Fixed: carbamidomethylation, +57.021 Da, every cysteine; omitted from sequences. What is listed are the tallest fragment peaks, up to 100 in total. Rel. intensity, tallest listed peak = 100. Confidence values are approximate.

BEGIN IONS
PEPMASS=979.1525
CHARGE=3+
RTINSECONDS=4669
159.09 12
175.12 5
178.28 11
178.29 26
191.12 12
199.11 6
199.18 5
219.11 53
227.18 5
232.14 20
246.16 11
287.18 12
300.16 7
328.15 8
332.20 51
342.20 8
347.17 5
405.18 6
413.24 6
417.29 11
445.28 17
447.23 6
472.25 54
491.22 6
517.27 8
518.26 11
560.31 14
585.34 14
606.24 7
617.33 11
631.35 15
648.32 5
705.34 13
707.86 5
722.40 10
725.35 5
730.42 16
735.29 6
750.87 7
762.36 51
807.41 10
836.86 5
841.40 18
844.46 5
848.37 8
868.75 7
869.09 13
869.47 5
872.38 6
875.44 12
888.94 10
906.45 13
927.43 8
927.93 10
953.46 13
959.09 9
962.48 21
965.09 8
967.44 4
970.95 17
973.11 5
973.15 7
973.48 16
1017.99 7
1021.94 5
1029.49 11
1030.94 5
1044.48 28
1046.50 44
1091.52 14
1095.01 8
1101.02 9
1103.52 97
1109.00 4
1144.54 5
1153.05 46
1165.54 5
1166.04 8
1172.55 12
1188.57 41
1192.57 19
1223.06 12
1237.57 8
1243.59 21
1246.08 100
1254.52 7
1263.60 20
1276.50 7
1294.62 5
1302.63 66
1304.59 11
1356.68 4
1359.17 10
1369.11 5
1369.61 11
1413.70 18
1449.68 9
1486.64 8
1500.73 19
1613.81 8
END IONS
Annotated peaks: 175.12 -> y1 +R, 246.16 -> y2 +A, 472.25 -> y4 +PE, 585.34 -> y5 +L, 722.40 -> y6 +H, 869.47 -> y7 +F, 1029.49 -> y8 +C, 1172.55 -> y9 +E[Methyl], 1243.59 -> y10 +A, 1356.68 -> y11 +L, 1413.70 -> y12 +G, 1500.73 -> y13 +S, 750.87 -> y13 2+, 1613.81 -> y14 +L, 807.41 -> y14 2+, 888.94 -> y15 2+ +Y, 953.46 -> y16 2+ +E, 1017.99 -> y17 2+ +E, 1046.50 -> y18 2+ +G, 1103.52 -> y19 2+ +N, 1153.05 -> y20 2+ +V, 1188.57 -> y21 2+ +A, 1246.08 -> y22 2+ +D, 1302.63 -> y23 2+ +I, 868.75 -> y23 3+, 1359.17 -> y24 2+ +I, 906.45 -> y24 3+, 219.11 -> b2 +FA, 332.20 -> b3 +I, 445.28 -> b4 +I, 560.31 -> b5 +D, 631.35 -> b6 +A, 730.42 -> b7 +V, 844.46 -> b8 +N, 1095.01 -> y19-NH3 2+, 1144.54 -> y20-NH3 2+, 1237.57 -> y22-NH3 2+, 191.12 -> a2, 417.29 -> a4, 973.15 -> precursor-H2O 3+, 973.48 -> precursor-NH3 3+, 199.18 -> internal II-CO, 227.18 -> internal II, 300.16 -> internal IDA, 342.20 -> internal IID, 413.24 -> internal AIID, 869.09 -> y23 3+ isotope
Proposed sequence: FAIIDAVNGEEYLSGLAE[Methyl]CFHLPEAR
Est. probability: 90%
Modifications: methylation on E18
Formula: C132H199N33O41S
Calculated monoisotopic mass: 2934.4222 Da
Share of listed intensity explained: 63%
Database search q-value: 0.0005
Taxon: Escherichia coli
Measured neutral mass: 2934.436 Da

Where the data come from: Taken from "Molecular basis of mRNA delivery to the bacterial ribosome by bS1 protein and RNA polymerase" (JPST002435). Sample species: Escherichia coli. Experimental condition: fraction: peptide SEC fraction 6. Proteins were subjected to digestion with trypsin. Setup: Orbitrap Fusion Lumos, HCD.